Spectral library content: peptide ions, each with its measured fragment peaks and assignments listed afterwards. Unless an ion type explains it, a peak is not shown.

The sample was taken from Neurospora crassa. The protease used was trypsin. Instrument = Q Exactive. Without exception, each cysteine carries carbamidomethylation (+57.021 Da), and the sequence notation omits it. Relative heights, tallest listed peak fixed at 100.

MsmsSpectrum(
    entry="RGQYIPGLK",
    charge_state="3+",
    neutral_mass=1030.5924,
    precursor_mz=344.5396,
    mass_to_charge=[127.09, 129.10, 130.09, 136.08, 143.12, 147.11, 155.08, 171.11, 197.10, 207.64, 214.13, 242.19, 260.20, 268.17, 314.20, 317.22, 325.16, 342.19, 396.26, 414.27, 477.26, 488.22, 505.25],
    intensity=[9, 53, 17, 68, 3, 30, 55, 3, 3, 10, 10, 2, 13, 15, 19, 24, 2, 62, 3, 57, 100, 3, 49],
    ion=["int. PG-CO", "y1-H2O", "y1-NH3", "imm(Y)", "int. GL-CO", "y1", "int. PG", "int. GL", "b2-NH3", "y4++", "b2", "y2-H2O", "y2", "int. IPG", "a3", "y3", "b3-NH3", "b3", "y4-H2O", "y4", "a4", "b4-NH3", "b4"]
)
How sure: 99%